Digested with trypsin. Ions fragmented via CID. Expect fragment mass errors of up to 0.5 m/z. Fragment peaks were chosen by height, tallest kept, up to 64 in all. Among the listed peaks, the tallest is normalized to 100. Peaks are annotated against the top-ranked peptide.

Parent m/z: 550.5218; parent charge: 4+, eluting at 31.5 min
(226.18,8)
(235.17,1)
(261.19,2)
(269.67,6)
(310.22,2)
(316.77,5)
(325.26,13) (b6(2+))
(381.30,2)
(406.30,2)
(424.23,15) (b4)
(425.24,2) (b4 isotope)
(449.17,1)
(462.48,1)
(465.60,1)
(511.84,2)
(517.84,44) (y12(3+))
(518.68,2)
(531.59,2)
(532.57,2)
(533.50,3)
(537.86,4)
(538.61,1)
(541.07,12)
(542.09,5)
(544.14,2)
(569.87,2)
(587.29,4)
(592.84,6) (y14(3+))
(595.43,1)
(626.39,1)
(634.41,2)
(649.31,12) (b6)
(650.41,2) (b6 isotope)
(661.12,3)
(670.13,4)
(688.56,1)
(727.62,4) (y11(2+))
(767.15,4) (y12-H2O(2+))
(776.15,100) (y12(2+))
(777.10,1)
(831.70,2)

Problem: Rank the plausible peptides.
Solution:
* HTANPQPWEKM(+15.99)PQTVQYK (prob. 99%)

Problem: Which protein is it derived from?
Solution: NADH dehydrogenase [ubiquinone] 1 alpha subcomplex subunit 4 (A0A8W8ND54), residues 60 to 77; it is shared, with other genes numbering 1.